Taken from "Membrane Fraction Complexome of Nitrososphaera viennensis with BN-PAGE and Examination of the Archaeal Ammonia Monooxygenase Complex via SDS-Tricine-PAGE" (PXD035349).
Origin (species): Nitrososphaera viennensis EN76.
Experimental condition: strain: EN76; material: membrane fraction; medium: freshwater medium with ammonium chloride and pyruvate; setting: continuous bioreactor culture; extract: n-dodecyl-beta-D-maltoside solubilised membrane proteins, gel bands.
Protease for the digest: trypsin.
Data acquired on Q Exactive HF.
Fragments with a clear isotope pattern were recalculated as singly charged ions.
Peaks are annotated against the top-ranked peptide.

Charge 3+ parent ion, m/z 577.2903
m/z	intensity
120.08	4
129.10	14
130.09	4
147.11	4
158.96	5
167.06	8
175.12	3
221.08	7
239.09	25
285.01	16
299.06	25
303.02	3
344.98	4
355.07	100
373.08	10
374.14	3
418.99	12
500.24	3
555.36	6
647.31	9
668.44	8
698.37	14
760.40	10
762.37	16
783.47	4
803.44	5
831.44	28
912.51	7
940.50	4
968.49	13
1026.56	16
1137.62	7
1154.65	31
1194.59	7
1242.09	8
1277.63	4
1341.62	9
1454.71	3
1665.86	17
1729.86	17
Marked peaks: 147.11 y1, 762.37 y6, 500.24 b4, 647.31 b5, 760.40 b6, 831.44 b7, 968.49 b8, 1194.59 b10, 1341.62 b11, 1454.71 b12, 129.10 y1-H2O, 130.09 y1-NH3, 698.37 y6-CH4SO, 1277.63 b11-CH4SO, 803.44 a7, 940.50 a8, 1729.86 prec, 374.14 int. PEM[Oxidation], 120.08 Imm-F
Ranked matches: {"RDDIFLAHPEM[Oxidation]LEK": 0.99}
Modifications: oxidation on M11
Chemical formula: C76H120N20O24S
Theoretical neutral mass: 1728.8505 Da
Precursor error: -0.8 ppm
From protein: Putative radical SAM domain protein (NVIE_007950, A0A060HI89)
Protein positions: 80-93
Measured neutral mass: 1728.849 Da